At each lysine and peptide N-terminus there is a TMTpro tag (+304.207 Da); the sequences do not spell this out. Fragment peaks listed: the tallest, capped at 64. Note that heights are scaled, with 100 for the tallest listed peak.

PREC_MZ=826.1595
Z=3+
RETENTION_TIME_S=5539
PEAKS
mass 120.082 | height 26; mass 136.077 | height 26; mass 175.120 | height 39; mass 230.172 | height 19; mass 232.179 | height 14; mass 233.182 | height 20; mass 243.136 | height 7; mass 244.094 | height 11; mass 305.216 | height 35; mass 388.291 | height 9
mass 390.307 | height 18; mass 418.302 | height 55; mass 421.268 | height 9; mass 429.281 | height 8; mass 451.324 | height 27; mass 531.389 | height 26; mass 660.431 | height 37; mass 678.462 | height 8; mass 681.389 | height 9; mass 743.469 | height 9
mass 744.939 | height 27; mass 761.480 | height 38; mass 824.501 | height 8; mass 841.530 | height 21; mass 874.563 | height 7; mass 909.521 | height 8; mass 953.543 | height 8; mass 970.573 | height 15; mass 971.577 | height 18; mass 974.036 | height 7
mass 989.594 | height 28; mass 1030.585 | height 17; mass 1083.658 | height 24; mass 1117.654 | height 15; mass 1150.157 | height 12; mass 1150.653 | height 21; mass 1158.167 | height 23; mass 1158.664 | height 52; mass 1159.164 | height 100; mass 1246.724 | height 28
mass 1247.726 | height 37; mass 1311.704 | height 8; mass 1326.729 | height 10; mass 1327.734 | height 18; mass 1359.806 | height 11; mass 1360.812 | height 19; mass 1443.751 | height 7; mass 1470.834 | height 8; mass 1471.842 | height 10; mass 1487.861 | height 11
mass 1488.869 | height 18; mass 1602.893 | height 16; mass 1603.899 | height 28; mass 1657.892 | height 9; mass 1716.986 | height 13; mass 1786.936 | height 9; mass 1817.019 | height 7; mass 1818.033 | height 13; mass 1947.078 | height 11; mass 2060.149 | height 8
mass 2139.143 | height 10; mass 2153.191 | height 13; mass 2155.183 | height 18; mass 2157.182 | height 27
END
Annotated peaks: 175.120 [y1+], 678.462 [y3+], 841.530 [y4+], 421.268 [y4++], 970.573 [y5+], 1083.658 [y6+], 1246.724 [y7+], 1359.806 [y8+], 1487.861 [y9+], 1602.893 [y10+], 1817.019 [y12+], 418.302 [b1+], 531.389 [b2+], 660.431 [b3+], 761.480 [b4+], 874.563 [b5+], 989.594 [b6+], 1117.654 [b7+], 824.501 [y4-NH3+], 953.543 [y5-NH3+], 1470.834 [y9-NH3+], 743.469 [b4-H2O+], 971.577 [b6-H2O+], 1488.869 [b10-H2O+], 390.307 [a1+], 243.136 [int LE], 244.094 [int DQ], 136.077 [immonium Y], 305.216 [intact tag], 1247.726 [y7+ isotope], 1471.842 [y9-NH3+ isotope], 1603.899 [y10+ isotope], 1818.033 [y12+ isotope]
Top candidate: LLETIDQLYLEYAKR
Conf.: 0.99
PTMs: only the fixed ones; Error: +13.4 ppm; Matched intensity: 53%; Backbone bonds with an ion: 13 of 14; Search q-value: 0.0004; Species: Mus musculus; Precursor neutral mass: 2475.457 Da; Order not shown by the fragments: A13-K14

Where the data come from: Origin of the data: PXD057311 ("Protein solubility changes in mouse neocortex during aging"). The sample under study is from Mus musculus. Cleavage enzyme: trypsin. Mass spectrometer Orbitrap Exploris 480, fragmentation HCD.